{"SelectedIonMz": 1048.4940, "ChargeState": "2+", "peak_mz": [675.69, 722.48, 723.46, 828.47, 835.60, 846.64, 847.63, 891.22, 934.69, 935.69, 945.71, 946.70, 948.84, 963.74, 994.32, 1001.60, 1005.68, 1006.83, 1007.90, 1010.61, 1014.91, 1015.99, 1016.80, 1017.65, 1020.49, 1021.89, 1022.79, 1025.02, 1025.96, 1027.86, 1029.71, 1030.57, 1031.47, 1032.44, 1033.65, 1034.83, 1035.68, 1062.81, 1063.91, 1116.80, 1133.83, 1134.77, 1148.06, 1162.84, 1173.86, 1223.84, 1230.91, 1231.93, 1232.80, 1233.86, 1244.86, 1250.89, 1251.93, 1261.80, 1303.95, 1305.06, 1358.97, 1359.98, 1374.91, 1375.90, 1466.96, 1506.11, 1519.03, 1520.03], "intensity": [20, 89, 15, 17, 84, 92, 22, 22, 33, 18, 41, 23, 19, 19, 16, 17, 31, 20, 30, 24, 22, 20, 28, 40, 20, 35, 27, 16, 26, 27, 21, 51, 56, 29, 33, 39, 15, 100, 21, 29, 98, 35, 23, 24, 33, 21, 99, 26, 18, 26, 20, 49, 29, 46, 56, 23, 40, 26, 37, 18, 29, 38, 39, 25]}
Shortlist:
- LANDSEYGLAGAVISTDEDR (highly likely, 90%)
Modifications: none; Elemental formula: C87H138N24O36; Monoisotopic mass: 2094.9706 Da; Mass error: +1.4 ppm; Share of listed intensity explained: 42%; Protein: Aldehyde dehydrogenase domain-containing protein (SELMODRAFT_174224, D8RTU8); Protein positions: 413-432; Observed mass: 2094.973 Da
Identified fragments: 722.48 y6, 835.60 y7 +I, 934.69 y8 +V, 1005.68 y9 +A, 1062.81 y10 +G, 1133.83 y11 +A, 1303.95 y13 +GL, 1466.96 y14 +Y, 963.74 b9, 1034.83 b10 +A, 1162.84 b12 +GA, 1261.80 b13 +V, 1374.91 b14 +I, 945.71 b9-H2O, 1244.86 b13-NH3, 1233.86 a13, 723.46 y6 isotope, 1006.83 y9 isotope, 1035.68 b10 isotope, 1063.91 y10 isotope, 1134.77 y11 isotope, 1305.06 y13 isotope, 1375.90 b14 isotope

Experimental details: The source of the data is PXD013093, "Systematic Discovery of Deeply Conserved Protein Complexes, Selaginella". Sampled organism(s): Selaginella moellendorffii. Sample details: run type: fraction series; material: green tissue; extract: native protein extract, size exclusion chromatography; fraction: SEC fraction 26. Digestion was done with trypsin. MS used: Orbitrap Fusion Lumos. Fragment m/z values are accurate only to about 0.5.